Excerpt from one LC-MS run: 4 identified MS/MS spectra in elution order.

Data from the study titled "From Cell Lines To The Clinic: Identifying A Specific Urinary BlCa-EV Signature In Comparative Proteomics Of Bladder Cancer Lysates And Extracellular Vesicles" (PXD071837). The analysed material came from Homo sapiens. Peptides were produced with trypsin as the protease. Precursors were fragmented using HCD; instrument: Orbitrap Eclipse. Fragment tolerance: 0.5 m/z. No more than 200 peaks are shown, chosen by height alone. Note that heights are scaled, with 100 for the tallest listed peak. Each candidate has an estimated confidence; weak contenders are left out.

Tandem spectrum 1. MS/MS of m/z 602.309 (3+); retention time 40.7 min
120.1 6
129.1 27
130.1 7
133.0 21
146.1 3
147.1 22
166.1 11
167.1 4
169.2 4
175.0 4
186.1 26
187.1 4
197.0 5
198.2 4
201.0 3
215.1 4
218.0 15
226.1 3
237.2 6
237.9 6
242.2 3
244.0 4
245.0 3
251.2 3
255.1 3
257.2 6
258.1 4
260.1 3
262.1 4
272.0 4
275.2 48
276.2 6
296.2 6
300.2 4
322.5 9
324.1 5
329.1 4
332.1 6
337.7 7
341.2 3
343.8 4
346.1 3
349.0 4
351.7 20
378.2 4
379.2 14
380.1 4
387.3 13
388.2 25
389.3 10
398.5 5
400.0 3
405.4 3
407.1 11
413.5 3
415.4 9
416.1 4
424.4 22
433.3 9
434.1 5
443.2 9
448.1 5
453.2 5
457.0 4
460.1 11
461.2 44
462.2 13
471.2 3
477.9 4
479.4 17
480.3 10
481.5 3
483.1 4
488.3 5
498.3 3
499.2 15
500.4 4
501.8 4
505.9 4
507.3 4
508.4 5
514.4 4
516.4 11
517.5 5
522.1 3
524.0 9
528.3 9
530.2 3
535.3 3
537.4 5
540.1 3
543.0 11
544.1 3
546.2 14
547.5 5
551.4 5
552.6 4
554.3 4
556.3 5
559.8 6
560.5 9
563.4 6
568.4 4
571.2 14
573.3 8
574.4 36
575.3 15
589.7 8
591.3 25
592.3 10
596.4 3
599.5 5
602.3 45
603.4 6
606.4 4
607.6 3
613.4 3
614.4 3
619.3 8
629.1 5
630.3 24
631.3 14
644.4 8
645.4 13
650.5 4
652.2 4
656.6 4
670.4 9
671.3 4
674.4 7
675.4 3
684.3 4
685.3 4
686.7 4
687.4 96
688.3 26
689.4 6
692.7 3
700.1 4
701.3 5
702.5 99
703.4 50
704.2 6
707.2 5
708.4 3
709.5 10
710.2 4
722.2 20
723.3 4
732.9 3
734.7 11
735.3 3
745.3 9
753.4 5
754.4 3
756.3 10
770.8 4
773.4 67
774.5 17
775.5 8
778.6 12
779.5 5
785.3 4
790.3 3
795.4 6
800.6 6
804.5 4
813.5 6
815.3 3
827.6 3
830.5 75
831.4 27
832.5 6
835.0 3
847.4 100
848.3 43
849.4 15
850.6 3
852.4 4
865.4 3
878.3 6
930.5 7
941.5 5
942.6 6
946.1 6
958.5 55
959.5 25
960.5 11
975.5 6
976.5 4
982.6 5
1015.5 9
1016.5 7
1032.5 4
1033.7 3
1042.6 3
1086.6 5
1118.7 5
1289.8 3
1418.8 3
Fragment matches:
147.1	y1
275.2	y2
388.2	y3
703.4	y6
546.2	y9++
574.4	y10++
341.2	b3
709.5	b13++
813.5	y7-H2O
630.3	a6
Proposed sequence: LINEMGGMQQVTDLKK, probability 0.85

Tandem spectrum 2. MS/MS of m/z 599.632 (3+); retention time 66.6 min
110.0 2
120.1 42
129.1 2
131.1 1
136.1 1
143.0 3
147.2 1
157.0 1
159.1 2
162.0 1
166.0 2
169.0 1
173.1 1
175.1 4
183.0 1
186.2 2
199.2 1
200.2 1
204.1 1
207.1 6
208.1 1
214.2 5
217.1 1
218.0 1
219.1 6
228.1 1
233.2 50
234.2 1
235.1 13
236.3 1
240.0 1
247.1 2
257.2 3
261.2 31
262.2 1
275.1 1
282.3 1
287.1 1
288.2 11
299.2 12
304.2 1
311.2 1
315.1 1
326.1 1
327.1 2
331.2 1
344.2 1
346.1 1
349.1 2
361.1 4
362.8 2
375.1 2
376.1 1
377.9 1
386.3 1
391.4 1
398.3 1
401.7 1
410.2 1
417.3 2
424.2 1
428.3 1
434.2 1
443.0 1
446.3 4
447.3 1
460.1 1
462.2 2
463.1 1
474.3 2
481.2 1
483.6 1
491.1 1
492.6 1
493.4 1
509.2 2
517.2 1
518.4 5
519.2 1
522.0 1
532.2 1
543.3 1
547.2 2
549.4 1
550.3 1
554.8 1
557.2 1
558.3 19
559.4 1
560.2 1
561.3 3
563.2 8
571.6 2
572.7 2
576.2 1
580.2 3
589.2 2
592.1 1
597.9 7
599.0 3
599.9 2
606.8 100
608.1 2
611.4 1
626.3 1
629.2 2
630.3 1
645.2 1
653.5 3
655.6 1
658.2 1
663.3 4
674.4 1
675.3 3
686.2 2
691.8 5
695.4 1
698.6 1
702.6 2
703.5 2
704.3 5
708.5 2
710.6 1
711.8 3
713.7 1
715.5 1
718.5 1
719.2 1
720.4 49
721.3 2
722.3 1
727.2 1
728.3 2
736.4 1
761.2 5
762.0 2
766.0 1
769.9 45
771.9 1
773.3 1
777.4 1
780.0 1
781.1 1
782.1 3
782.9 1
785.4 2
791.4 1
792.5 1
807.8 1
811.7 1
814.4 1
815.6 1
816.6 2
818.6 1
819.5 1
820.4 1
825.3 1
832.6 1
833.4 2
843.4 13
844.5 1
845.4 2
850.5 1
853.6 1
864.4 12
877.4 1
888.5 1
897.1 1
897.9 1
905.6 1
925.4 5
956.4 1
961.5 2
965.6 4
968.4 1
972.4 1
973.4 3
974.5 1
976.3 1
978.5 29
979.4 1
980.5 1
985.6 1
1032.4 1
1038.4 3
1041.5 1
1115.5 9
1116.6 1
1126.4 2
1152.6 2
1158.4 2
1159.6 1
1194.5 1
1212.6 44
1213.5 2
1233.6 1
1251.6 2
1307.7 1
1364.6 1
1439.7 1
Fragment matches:
978.5	y8
653.5	y11++
235.1	b2
720.4	b6
704.3	y6-NH3
1212.6	b11-H2O
606.8	b11-H2O++
207.1	a2
721.3	b6 isotope
979.4	y8 isotope
Proposed sequence: YAC[Carbamidomethyl]PDLVTRPGYWAK, probability 0.99

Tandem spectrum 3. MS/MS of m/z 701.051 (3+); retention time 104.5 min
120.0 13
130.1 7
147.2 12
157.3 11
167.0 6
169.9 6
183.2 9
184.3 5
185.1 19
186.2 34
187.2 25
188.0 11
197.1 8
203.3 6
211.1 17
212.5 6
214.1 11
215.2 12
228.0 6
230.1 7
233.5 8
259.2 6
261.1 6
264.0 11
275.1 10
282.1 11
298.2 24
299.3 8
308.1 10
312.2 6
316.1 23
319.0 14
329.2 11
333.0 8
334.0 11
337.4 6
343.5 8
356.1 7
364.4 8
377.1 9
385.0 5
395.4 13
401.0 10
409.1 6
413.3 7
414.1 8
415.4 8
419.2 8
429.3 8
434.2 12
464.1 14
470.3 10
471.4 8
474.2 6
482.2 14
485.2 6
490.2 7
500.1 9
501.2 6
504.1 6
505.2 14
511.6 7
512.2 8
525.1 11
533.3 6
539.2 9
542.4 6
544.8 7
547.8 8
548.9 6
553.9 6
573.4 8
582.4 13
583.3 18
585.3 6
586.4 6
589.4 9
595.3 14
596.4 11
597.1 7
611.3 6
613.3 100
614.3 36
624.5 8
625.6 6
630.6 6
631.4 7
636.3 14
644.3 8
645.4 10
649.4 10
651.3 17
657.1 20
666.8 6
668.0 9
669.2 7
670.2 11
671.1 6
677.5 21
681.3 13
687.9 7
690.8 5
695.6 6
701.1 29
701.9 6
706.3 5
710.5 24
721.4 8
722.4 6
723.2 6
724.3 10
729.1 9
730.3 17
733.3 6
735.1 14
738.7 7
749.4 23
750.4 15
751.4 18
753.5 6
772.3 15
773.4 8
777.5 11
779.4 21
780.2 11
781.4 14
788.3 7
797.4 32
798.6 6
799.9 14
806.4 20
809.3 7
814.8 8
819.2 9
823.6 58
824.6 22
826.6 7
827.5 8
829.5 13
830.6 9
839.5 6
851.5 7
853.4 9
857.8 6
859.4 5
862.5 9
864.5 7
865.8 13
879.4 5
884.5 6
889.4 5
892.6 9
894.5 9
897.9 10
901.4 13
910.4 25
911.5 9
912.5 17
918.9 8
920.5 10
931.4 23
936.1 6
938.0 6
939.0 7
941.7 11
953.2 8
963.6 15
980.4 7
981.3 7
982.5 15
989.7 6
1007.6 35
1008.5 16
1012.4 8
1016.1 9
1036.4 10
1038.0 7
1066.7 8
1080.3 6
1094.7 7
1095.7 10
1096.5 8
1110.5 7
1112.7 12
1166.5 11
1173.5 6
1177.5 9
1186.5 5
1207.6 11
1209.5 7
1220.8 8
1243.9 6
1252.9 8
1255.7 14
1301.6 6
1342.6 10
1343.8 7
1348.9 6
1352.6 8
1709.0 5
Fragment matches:
147.2	y1
429.3	y4
215.2	y4++
823.6	y8
910.4	y9
185.1	b2
298.2	b3
395.4	b4
710.5	b7
797.4	b8
894.5	b9
130.1	y1-NH3
613.3	y6 or b6
779.4	b8-H2O or y16-H2O++
1007.6	y10 or b10
824.6	y8 isotope
911.5	y9 isotope
Proposed sequence: LALPMSPSPLSPSPIPSPNAK, probability 0.99

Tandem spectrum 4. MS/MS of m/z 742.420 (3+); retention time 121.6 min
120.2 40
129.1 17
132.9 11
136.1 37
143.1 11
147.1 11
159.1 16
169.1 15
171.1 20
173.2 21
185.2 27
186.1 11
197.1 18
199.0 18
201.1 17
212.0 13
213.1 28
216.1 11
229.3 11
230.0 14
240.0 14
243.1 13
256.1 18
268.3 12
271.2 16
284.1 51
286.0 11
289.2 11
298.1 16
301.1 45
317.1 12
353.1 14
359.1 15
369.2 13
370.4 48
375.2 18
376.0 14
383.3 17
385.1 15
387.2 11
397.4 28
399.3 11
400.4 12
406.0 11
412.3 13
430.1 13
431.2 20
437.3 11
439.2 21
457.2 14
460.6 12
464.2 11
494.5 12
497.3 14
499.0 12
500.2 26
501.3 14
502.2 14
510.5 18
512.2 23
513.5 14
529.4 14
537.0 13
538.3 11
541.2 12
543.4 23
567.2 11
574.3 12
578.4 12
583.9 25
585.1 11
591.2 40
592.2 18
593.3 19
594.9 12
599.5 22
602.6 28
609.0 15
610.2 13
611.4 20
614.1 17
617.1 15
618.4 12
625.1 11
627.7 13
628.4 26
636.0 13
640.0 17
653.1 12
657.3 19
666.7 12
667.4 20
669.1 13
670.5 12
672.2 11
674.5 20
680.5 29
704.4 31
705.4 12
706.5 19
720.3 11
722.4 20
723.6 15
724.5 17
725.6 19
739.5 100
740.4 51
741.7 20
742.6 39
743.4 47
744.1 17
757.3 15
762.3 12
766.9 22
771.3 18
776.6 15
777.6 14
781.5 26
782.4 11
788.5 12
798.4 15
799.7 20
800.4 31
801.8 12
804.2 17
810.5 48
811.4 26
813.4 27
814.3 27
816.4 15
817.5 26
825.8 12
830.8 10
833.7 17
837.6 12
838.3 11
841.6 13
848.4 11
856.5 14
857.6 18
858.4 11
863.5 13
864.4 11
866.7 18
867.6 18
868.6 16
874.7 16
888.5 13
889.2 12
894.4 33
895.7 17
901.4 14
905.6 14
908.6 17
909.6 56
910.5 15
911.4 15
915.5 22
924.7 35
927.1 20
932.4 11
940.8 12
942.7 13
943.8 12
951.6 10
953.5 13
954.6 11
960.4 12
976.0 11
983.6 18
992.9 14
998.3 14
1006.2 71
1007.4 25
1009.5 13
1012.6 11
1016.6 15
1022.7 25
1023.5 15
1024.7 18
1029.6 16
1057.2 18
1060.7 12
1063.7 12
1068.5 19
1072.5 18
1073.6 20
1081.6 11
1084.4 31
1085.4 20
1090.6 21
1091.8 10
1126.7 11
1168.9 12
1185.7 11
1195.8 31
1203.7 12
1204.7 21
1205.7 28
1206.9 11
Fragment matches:
147.1	y1
301.1	y3
543.4	y5
739.5	y7
370.4	y7++
810.5	y8
909.6	y9
1022.7	y10
229.3	b2
591.2	b5
704.4	b6
817.5	b7
1090.6	b10
1203.7	b11
800.4	b7-NH3
856.5	b8-H2O
201.1	a2
120.2	immonium F
592.2	b5 isotope
705.4	b6 isotope
740.4	y7 isotope
811.4	y8 isotope
910.5	y9 isotope
1091.8	b10 isotope
Proposed sequence: IDSQFLIGDTLLVAPVLEPGK, probability 0.99